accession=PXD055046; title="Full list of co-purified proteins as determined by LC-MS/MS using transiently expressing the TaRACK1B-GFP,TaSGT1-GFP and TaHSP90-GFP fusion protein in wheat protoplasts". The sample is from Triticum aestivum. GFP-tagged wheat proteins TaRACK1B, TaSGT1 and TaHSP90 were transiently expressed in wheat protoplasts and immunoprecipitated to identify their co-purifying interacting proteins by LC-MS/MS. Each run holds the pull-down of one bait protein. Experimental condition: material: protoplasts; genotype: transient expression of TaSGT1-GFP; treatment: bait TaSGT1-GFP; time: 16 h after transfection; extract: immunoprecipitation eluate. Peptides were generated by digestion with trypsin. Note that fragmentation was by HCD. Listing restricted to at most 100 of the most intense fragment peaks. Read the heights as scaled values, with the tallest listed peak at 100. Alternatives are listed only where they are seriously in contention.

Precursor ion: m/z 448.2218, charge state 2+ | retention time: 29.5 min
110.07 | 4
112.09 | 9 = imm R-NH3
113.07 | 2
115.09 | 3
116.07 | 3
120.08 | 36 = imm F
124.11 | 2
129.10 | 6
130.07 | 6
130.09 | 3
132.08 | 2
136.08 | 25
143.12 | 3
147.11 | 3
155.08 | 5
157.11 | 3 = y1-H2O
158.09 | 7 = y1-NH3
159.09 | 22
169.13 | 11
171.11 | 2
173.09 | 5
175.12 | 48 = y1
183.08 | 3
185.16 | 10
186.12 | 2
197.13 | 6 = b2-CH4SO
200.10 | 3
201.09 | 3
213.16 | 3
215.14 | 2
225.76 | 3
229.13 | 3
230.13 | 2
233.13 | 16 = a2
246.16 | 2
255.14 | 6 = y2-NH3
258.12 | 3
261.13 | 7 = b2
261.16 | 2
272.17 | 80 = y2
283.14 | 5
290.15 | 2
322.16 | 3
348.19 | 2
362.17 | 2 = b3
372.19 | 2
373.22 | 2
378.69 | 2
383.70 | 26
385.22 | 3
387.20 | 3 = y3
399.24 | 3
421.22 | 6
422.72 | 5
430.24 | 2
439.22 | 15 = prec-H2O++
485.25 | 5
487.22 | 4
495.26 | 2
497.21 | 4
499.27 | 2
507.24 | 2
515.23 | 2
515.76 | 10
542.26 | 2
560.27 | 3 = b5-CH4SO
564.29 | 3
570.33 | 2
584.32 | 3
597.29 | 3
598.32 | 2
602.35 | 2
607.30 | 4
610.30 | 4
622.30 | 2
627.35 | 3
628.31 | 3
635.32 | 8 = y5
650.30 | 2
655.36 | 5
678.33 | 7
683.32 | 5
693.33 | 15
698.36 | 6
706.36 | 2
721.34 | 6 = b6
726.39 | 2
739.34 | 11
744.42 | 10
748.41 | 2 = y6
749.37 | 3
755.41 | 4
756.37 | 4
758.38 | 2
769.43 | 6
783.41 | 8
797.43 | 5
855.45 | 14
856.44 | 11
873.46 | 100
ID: M[Oxidation]LTFDPR (85%)
Chemical formula: C39H62N10O12S; Calculated monoisotopic mass: 894.4269 Da; Error: +2.4 ppm; Share of listed intensity explained: 34%